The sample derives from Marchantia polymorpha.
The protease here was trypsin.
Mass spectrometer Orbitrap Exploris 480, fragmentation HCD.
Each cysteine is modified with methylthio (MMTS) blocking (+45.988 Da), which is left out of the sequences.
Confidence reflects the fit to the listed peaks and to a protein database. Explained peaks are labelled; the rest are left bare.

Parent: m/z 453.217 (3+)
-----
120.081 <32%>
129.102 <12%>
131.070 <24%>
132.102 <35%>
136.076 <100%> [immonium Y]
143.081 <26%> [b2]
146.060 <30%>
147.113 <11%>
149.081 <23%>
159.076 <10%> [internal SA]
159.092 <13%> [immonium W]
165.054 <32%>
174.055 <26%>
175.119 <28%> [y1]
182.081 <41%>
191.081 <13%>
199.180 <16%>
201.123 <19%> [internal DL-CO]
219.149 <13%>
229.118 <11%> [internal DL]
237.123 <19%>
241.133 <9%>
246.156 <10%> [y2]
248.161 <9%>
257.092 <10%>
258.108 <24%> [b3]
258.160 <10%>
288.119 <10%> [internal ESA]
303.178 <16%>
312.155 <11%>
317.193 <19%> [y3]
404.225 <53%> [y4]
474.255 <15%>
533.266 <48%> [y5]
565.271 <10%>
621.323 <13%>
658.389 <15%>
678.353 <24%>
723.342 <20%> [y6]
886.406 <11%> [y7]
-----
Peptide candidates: {"AADLTYW[Trp->Kynurenin]ESAAR": "probable"}
Molecular formula: C59H88N16O21 | Matched intensity: 46% | Neutral mass: 1356.629 Da | Residues the ladder does not order: L4-T5